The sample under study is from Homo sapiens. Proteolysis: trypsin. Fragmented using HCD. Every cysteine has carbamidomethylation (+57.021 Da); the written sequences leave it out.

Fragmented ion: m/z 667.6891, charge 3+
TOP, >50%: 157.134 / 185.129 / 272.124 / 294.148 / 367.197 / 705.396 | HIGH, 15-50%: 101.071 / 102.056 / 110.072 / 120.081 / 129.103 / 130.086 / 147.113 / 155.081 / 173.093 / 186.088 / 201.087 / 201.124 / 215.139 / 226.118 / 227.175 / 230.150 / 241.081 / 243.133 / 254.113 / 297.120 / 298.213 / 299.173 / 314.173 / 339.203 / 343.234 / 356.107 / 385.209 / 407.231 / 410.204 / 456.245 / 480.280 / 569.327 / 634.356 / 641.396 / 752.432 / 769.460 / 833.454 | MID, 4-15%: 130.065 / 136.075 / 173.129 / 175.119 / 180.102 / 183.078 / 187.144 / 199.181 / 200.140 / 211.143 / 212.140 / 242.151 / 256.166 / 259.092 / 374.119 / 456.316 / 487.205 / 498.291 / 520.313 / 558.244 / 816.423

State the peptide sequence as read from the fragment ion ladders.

The precursor, m/z 667.6891 with charge state 3+, has neutral mass 2000.045 Da.

y series from the C-terminal end, starting value H2O + H+ (19.018):
y1 147.113: +128.095 = K
y2 294.148: +147.035 = M(+15.99)
y3 407.231: +113.083 = L/I
y4 520.313: +113.082 = L/I
y5 634.356: +114.043 = N
y6 705.396: +71.040 = A
y7 833.454: +128.058 = Q
MH+ exceeds the last y ion by 1167.60, corresponding to unidentified residues

b ladder from the N-terminus, baseline proton = 1.007:
b2 201.087: +200.080 = a gap that may be A + E (this step gives no order)
b3 272.124: +71.037 = A
b4 385.209: +113.085 = L/I
b5 498.291: +113.082 = L/I
b6 569.327: +71.036 = A

b 569.327 plus y 833.454 differs from the neutral mass plus two protons by 599.28 = unidentified residues

The steps fix [200.080]ALLA[599.28]QANLLM[Oxidation]K, where a mass stands for residues that they leave open. L is written for L/I.

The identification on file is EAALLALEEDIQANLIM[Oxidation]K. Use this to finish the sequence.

- EA: calculated 200.080, observed 200.080
- LEEDI: calculated 599.280, observed 599.28
The peptide's calculated mass is 2000.050 Da.

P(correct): 0.99
Peak annotations:
- 147.113: y1
- 294.148: y2
- 407.231: y3
- 520.313: y4
- 634.356: y5
- 705.396: y6
- 833.454: y7
- 201.087: b2
- 272.124: b3
- 385.209: b4
- 498.291: b5
- 569.327: b6
- 129.103: y1-H2O
- 130.086: y1-NH3
- 230.150: y2-CH4SO
- 343.234: y3-CH4SO
- 456.316: y4-CH4SO
- 641.396: y6-CH4SO
- 769.460: y7-CH4SO
- 816.423: y7-NH3
- 183.078: b2-H2O
- 254.113: b3-H2O
- 367.197: b4-H2O
- 480.280: b5-H2O
- 102.056: a1
- 173.093: a2
- 256.166: internal AAL
- 298.213: internal ALL
- 299.173: internal ANL
- 314.173: internal ALE
- 356.107: internal EED-H2O
- 374.119: internal EED
- 487.205: internal LEED
- 101.071: Imm-Q